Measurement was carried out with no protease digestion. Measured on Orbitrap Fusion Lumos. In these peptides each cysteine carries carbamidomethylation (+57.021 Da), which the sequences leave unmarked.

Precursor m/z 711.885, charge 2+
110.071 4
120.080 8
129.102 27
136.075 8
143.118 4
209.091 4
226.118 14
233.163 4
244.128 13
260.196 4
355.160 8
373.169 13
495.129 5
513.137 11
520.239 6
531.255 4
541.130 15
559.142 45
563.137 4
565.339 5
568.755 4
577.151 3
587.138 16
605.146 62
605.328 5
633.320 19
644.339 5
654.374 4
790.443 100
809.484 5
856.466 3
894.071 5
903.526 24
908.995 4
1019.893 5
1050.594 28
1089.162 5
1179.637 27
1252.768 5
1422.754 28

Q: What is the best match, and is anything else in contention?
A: DKEFLPQSAFLK (99%)

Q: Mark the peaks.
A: y2 +LK at 260.196, y7 at 790.443, y8 +L at 903.526, y9 +F at 1050.594, y10 +E at 1179.637, y11(2+) +K at 654.374, b2 +DK at 244.128, b3 +E at 373.169, b4 +F at 520.239, b5 +L at 633.320, y1-18 at 129.102, b2-18 at 226.118, b3-18 at 355.160, a5 at 605.328, precursor at 1422.754, internal-PQSAF at 531.255, internal-PQSAFL at 644.339, immonium F at 120.080

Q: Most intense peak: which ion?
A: m/z 790.443 is y7: the last 7 residues (PQSAFLK), charge 1+.

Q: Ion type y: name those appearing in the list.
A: y2, y7, y8, y9, y10 and y11.